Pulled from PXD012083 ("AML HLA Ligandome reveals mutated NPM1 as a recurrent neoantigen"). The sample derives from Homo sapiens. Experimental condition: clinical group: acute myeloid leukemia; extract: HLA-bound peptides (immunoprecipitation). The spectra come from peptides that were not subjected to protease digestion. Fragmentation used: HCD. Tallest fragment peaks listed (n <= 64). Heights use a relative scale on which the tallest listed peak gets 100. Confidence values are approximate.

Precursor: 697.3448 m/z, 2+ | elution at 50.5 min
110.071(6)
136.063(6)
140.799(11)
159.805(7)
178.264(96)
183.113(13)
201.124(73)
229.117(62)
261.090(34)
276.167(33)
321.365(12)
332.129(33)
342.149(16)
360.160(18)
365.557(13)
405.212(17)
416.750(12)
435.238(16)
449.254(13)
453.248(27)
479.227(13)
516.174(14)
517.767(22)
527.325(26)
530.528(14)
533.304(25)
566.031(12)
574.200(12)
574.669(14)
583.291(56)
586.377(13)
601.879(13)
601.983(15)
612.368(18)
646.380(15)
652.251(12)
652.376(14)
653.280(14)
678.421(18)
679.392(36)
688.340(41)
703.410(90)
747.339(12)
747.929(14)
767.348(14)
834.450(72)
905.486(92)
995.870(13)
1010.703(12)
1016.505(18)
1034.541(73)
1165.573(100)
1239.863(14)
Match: EVMEAMGIKETR 0.99
Elemental formula: C57H100N16O20S2
Error: +0.7 ppm
Cleavages seen: 9 of 11
From protein: Large ribosomal subunit protein uL24m (MRPL24, Q96A35)
Protein's organism: Homo sapiens
Neutral mass: 1392.675 Da
Order taken from the database: E1-V2, T11-R12
Assigned peaks:
276.167 y2+
405.212 y3+
533.304 y4+
646.380 y5+
703.410 y6+
834.450 y7+
905.486 y8+
453.248 y8++
1034.541 y9+
517.767 y9++
1165.573 y10+
583.291 y10++
229.117 b2+
360.160 b3+
342.149 b3-H2O+
201.124 a2+
688.340 precursor-H2O++
261.090 int. ME
332.129 int. MEA